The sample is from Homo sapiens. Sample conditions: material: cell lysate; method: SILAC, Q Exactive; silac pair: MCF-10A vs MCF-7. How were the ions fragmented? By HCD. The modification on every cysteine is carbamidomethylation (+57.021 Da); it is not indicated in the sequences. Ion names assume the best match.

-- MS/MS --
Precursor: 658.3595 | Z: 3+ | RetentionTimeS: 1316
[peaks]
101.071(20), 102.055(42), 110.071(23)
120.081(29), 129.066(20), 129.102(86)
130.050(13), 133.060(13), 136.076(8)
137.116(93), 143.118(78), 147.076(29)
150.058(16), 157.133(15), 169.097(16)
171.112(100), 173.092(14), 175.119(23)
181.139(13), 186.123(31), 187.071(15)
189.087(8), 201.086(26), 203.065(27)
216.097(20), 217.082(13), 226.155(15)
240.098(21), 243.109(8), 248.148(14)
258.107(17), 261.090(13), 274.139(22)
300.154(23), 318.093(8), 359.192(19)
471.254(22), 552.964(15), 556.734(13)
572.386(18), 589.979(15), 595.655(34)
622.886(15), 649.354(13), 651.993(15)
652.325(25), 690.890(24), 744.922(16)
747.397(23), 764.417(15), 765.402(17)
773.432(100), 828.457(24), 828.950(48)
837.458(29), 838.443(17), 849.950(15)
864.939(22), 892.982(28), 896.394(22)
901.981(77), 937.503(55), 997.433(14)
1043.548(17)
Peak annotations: imm(Q) = 101.071, imm(E) = 102.055, y1-H2O = 129.102, a2 = 143.118, b2 = 171.112, b3 = 300.154, y5 = 572.386, y11++ = 622.886, y13++ = 744.922, y14++ = 773.432, y15-H2O++ = 828.457, y15-NH3++ = 828.950, y15++ = 837.458, y16-H2O++ = 892.982, y16++ = 901.981, y17++ = 937.503
ID: VAEQGEDITSKKDRGVLK (fairly confident)
Modifications: none
Chemical formula: C83H145N25O30
Calculated mass: 1972.0589 Da
Precursor error: -1.1 ppm
Protein: Peptidyl-prolyl cis-trans isomerase FKBP5 (FKBP5, Q13451)
Species: Homo sapiens
Observed mass: 1972.057 Da
Residues whose order the peaks leave open: E6-D7, I8-D13, R14-K18